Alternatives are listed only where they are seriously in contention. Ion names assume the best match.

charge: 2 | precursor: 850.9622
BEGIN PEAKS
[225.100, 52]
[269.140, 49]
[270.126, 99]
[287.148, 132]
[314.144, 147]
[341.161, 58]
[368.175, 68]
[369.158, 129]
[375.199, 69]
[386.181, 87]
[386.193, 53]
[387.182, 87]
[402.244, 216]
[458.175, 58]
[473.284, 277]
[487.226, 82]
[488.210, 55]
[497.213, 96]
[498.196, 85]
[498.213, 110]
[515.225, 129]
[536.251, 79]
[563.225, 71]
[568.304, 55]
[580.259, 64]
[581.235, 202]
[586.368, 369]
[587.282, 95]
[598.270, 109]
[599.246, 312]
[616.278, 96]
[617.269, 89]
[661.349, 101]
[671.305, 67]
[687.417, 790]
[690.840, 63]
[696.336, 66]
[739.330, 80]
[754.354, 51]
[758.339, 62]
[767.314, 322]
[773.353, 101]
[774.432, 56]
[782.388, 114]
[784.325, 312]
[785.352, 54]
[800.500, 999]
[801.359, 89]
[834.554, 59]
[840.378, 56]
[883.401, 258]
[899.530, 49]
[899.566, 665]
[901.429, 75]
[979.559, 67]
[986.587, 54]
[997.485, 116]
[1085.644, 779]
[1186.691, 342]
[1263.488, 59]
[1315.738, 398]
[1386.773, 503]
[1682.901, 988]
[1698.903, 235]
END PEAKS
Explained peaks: 287.148 [a2] | 368.175 [b3-H2O] | 369.158 [b3-NH3] | 386.181 [b3] | 402.244 [y4] | 473.284 [y5] | 497.213 [b4-H2O] | 498.196 [b4-NH3] | 515.225 [b4] | 586.368 [y6] | 598.270 [b5-H2O] | 599.246 [b5-NH3] | 616.278 [b5] | 687.417 [y7] | 800.500 [y8] | 883.401 [b7-H2O] | 899.566 [y9] | 901.429 [b7] | 997.485 [b8-NH3] | 1085.644 [y10] | 1186.691 [y11] | 1315.738 [y12] | 1386.773 [y13]
ID: QWAETWVLTLAGVAR (0.99)
Mods: none; Precursor error: +3.1 ppm; Explained intensity: 60%; Bond coverage: 10 of 14; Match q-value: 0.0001; From protein: Protein MON2 homolog (MON2, Q7Z3U7); Precursor neutral mass: 1699.910 Da; Residues whose order the peaks leave open: Q1-W2, G12-R15

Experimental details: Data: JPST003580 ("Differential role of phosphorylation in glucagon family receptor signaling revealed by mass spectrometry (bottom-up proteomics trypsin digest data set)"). In terms of species, the sample is from Homo sapiens. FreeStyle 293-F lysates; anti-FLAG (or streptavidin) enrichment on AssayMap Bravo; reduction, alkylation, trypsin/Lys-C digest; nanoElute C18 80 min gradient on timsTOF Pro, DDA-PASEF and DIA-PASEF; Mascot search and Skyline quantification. The sample: strain: FreeStyle 293-F; material: cells; treatment: vehicle (DMSO); time: 10 min. Protein cleavage by trypsin.